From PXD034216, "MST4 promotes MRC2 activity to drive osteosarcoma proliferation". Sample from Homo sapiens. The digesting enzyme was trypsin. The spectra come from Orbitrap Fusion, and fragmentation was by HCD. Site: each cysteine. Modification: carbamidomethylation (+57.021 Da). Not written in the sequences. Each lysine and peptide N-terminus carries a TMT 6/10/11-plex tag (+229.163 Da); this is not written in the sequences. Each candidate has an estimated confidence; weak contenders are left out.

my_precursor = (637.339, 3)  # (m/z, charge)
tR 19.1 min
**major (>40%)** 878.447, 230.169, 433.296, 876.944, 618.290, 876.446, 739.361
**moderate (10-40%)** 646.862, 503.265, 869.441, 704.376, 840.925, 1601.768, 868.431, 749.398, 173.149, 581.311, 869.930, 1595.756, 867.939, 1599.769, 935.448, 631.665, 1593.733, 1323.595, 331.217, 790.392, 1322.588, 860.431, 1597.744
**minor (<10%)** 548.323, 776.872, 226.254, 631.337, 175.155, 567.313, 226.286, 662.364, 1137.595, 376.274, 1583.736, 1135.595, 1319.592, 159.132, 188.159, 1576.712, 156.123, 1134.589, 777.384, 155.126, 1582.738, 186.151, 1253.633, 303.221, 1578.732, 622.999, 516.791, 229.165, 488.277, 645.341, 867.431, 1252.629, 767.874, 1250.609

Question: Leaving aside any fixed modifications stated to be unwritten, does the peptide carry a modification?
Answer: None.

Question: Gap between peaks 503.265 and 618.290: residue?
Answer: Gap of 115.025 observed, consistent with residue mass 115.027 for aspartate (D).

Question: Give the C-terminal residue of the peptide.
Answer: Lysine, i.e. K.

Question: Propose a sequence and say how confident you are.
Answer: TGDDKGESNDGK
Posterior probability: 0.99

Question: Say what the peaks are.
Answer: y(1) (376.274) | y(2) (433.296) | y(3) (548.323) | y(4) (662.364) | y(5) (749.398) | y(6) (878.447) | y(8) 2+ (646.862) | y(9) 2+ (704.376) | y(11) 2+ (790.392) | b(1) (331.217) | b(3) (503.265) | b(4) (618.290) | b(5) 2+ (488.277) | b(6) 2+ (516.791) | b(7) 2+ (581.311) | b(10) 2+ (739.361) | b(11) 2+ (767.874) | y(4)-NH3 (645.341) | y(6)-H2O (860.431) | a(1) (303.221) | precursor-H2O 3+ (631.337) | precursor-NH3 3+ (631.665) | whole tag (230.169)

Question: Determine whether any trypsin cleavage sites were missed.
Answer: 1: after K5.

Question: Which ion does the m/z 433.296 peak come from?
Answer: Peak at m/z 433.296, assigned y(2): the last 2 residues (GK), charge 1+.